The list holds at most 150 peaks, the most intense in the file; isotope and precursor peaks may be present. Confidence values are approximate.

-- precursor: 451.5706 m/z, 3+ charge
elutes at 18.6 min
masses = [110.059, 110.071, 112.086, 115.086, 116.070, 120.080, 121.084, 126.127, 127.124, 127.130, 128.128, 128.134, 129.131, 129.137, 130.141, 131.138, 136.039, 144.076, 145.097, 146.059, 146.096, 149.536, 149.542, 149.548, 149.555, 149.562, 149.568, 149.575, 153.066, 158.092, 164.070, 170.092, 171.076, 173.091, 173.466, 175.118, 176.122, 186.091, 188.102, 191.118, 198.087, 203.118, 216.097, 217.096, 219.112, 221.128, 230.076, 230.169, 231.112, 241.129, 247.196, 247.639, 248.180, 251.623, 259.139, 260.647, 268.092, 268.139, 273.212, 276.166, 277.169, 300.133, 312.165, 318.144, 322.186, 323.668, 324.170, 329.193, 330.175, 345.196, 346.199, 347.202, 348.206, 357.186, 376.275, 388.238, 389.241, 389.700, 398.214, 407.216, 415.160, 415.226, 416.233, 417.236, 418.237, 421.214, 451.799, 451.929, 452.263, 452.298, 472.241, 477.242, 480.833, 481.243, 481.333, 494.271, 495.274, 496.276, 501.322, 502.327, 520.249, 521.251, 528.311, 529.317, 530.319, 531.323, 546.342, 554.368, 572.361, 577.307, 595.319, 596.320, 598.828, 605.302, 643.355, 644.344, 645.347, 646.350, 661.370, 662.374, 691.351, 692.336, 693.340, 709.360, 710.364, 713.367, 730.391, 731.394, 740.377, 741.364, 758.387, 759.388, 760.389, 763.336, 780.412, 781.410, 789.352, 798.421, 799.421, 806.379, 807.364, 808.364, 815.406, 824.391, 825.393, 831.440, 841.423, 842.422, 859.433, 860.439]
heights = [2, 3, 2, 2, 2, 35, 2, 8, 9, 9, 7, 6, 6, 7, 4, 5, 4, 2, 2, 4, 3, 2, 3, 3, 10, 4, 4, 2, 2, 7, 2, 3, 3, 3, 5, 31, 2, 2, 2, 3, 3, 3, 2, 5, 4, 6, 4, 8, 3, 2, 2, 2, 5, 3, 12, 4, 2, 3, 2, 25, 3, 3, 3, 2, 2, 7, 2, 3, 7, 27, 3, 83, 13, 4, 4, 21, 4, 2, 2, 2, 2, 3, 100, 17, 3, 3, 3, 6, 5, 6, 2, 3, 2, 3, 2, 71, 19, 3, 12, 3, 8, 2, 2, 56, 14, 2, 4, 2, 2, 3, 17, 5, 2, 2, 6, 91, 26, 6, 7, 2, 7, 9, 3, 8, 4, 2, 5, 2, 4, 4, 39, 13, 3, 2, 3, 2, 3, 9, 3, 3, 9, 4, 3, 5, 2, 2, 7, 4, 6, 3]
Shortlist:
1. (tmt)-DALDNTFATR (confidence 99%)
Error: -2.6 ppm
Backbone bonds with an ion: 9 of 9
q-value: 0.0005
Protein match: 40S ribosomal protein S4 (CTHT_0012920, G0S1A6)
Taxon: Chaetomium thermophilum
Observed mass: 1351.690 Da
Residues the ladder does not order: none
Assigned peaks:
* 112.086 = imm(R-NH3)
* 120.080 = imm(F)
* 121.084 = imm(F) 13C
* 126.127 = tag reporter
* 127.124 = tag reporter
* 127.130 = tag reporter
* 128.128 = tag reporter
* 128.134 = tag reporter
* 129.131 = tag reporter
* 129.137 = tag reporter
* 130.141 = tag reporter
* 131.138 = tag reporter
* 145.097 = int. AT-CO
* 158.092 = y1-NH3
* 173.091 = int. AT
* 175.118 = y1
* 176.122 = y1 13C
* 188.102 = int. NT-CO
* 191.118 = int. FA-CO
* 198.087 = int. NT-H2O
* 216.097 = int. NT
* 219.112 = int. FA
* 230.076 = int. DN
* 230.169 = tag ion
* 247.639 = y4²⁺
* 259.139 = y2-NH3
* 276.166 = y2
* 277.169 = y2 13C
* 329.193 = y3-H2O
* 330.175 = y3-NH3
* 345.196 = b1
* 346.199 = b1 13C
* 347.202 = y3
* 348.206 = y3 13C
* 388.238 = a2
* 389.241 = a2 13C
* 416.233 = b2
* 417.236 = b2 13C
* 418.237 = b2 13C2
* 477.242 = y4-NH3
* 494.271 = y4
* 495.274 = y4 13C
* 496.276 = y4 13C2
* 501.322 = a3
* 502.327 = a3 13C
* 529.317 = b3
* 530.319 = b3 13C
* 531.323 = b3 13C2
* 577.307 = y5-H2O
* 595.319 = y5
* 596.320 = y5 13C
* 644.344 = b4
* 645.347 = b4 13C
* 646.350 = b4 13C2
* 691.351 = y6-H2O
* 692.336 = y6-NH3
* 693.340 = y6-NH3 13C
* 709.360 = y6
* 710.364 = y6 13C
* 730.391 = a5
* 731.394 = a5 13C
* 740.377 = b5-H2O
* 741.364 = b5-NH3
* 758.387 = b5
* 759.388 = b5 13C
* 760.389 = b5 13C2
* 806.379 = y7-H2O
* 807.364 = y7-NH3
* 808.364 = y7-NH3 13C
* 824.391 = y7
* 825.393 = y7 13C
* 831.440 = a6
* 841.423 = b6-H2O
* 842.422 = b6-H2O 13C
* 859.433 = b6
* 860.439 = b6 13C

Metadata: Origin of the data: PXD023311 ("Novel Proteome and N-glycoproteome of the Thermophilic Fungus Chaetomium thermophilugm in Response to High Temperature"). The sample was taken from Thermochaetoides thermophila. Sample conditions: strain: CGMCC 3.17990; material: mycelium; medium: CCM medium; time: 3 days growth; temperature: 30, 50 and 55 °C mixed in one TMT set; fraction: 11. Proteins were proteolysed with trypsin. Acquisition details: instrument Q Exactive Plus, fragmentation HCD.